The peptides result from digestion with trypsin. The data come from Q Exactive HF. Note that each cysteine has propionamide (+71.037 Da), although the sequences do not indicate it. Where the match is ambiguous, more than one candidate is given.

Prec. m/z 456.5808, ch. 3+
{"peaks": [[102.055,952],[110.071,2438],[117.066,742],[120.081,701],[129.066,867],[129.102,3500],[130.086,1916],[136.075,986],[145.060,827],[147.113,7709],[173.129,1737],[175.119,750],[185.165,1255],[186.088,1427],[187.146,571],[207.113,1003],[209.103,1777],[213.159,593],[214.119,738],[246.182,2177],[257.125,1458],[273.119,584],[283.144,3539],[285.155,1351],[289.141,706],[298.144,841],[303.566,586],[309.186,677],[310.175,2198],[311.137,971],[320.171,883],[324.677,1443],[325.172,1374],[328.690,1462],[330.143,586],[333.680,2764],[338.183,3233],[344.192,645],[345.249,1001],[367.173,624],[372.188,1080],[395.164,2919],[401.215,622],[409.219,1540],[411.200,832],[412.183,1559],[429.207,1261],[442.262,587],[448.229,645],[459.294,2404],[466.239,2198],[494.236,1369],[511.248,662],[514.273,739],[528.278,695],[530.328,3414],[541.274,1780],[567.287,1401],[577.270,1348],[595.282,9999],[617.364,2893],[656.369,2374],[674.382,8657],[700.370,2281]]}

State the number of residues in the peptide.
It has 14 residues.

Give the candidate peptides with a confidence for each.
TVHAGEVGSANVVK
Assignment confidence: 99%
Close rivals: none

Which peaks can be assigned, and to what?
102.06 is E immonium; 110.07 is H immonium; 117.07 is int(GS-CO); 129.07 is int(AG); 129.10 is y1-H2O+; 130.09 is y1-NH3+; 145.06 is int(GS); 147.11 is y1+; 173.13 is y3++; 186.09 is int(AN); 209.10 is int(HA); 214.12 is int(NV); 246.18 is y2+; 273.12 is int(SAN); 285.16 is int(ANV); 289.14 is b6-H2O++; 298.14 is b6++; 309.19 is y6++; 320.17 is b3-H2O+; 328.69 is y7-H2O++; 330.14 is int(GSAN); 338.18 is b3+; 345.25 is y3+; 372.19 is int(SANV); 395.16 is int(HAGE); 409.22 is b4+; 442.26 is y4-NH3+; 448.23 is b5-H2O+; 459.29 is y4+; 466.24 is b5+; 530.33 is y5+; 567.29 is a6+; 577.27 is b6-H2O+; 595.28 is b6+; 617.36 is y6+; 656.37 is y7-H2O+; 674.38 is y7+